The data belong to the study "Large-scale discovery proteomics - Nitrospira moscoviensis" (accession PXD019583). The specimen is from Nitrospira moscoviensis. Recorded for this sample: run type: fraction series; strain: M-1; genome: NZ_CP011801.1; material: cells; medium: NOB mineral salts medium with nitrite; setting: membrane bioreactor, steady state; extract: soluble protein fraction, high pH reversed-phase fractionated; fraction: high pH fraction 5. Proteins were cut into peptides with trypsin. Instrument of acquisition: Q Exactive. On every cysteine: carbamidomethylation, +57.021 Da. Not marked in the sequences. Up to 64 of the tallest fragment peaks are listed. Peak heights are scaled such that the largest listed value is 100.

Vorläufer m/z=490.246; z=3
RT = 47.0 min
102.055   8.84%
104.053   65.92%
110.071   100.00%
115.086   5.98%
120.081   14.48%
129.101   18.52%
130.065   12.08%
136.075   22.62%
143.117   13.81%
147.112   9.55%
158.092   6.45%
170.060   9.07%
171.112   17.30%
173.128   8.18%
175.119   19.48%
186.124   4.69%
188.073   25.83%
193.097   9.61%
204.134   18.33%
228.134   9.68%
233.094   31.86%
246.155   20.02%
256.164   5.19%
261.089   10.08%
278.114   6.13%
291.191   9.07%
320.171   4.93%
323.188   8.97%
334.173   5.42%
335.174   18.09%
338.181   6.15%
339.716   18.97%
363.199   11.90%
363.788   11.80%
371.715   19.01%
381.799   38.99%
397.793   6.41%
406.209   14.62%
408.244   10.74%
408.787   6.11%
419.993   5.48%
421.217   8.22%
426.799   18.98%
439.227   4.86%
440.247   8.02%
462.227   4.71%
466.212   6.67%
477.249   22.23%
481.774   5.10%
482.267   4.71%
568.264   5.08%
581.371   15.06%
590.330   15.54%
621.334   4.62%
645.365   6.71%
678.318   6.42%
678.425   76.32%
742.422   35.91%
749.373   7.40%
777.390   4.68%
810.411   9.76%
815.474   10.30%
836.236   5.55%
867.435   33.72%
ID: MEESIHPPM[Oxidation]IIR (high)
Modifications: oxidation on M9
Matched intensity: 48%
Cleavages seen: 5 of 11
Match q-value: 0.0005
Observed mass: 1467.716 Da
Order taken from the database: M1-E2, E3-I5, P8-I11
Peak identities: [(110.07, "immonium H"), (678.43, "y6-CH4SO"), (104.05, "immonium M"), (742.42, "y6"), (233.09, "a2"), (175.12, "y1"), (371.72, "y6++"), (339.72, "y6-CH4SO++"), (581.37, "y5-CH4SO"), (363.20, "y6-NH3++"), (408.24, "y7-CH4SO++"), (261.09, "b2"), (291.19, "y5-CH4SO++"), (323.19, "y5++"), (102.06, "immonium E"), (440.25, "y7++"), (645.37, "y5"), (158.09, "y1-NH3"), (338.18, "int(SIH)"), (320.17, "int(SIH-H2O)")]
Looks chimeric with: LGGYLAAMGK [z=2] - y1 147.11, b2 171.11, y2 204.13, b3 228.13, y3 335.17, y4 406.21, y5 477.25, y6 590.33, b8 777.39, y8 810.41, y9 867.44